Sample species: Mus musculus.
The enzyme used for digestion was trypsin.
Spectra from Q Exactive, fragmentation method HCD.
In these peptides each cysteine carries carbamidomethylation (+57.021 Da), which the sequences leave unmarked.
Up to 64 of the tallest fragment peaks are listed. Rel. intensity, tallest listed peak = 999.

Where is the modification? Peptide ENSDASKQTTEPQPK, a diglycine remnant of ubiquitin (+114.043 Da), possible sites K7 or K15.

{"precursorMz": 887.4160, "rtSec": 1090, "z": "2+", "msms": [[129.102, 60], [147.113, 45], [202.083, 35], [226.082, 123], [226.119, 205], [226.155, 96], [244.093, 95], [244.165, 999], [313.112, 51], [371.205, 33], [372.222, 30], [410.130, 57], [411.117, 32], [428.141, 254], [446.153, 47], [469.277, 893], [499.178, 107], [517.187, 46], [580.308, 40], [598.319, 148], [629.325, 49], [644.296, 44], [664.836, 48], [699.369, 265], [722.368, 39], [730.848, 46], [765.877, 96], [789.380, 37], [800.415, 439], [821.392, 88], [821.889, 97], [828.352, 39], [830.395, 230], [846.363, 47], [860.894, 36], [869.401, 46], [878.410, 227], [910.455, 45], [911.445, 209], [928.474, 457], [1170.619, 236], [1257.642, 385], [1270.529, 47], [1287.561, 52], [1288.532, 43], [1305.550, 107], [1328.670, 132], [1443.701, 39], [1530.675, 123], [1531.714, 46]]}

The site is K7, and the peptide is written ENSDASK(gg)QTTEPQPK. The fragment evidence, y2+ at 244.165, y4+ at 469.277 and y8+ at 928.474, agrees with K7 but not with K15.

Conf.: confident, 99%
Matched peaks: y1+ = 147.113, y2+ = 244.165, y3+ = 372.222, y4+ = 469.277, y5+ = 598.319, y6+ = 699.369, y7+ = 800.415, y8+ = 928.474, y9+ = 1170.619, y10+ = 1257.642, y10++ = 629.325, y11+ = 1328.670, y11++ = 664.836, y12+ = 1443.701, y12++ = 722.368, y13++ = 765.877, b2+ = 244.093, b4+ = 446.153, b5+ = 517.187, b7+ = 846.363, b11+ = 1305.550, b13+ = 1530.675, y1-H2O+ = 129.102, y2-H2O+ = 226.155, y5-H2O+ = 580.308, y8-H2O+ = 910.455, y8-NH3+ = 911.445, b2-H2O+ = 226.082, b3-H2O+ = 313.112, b4-H2O+ = 428.141, b5-H2O+ = 499.178, b7-H2O+ = 828.352, b11-H2O+ = 1287.561, b11-NH3+ = 1288.532, parent-H2O++ = 878.410, internal NS = 202.083, internal PQ = 226.119, internal K(gg)Q = 371.205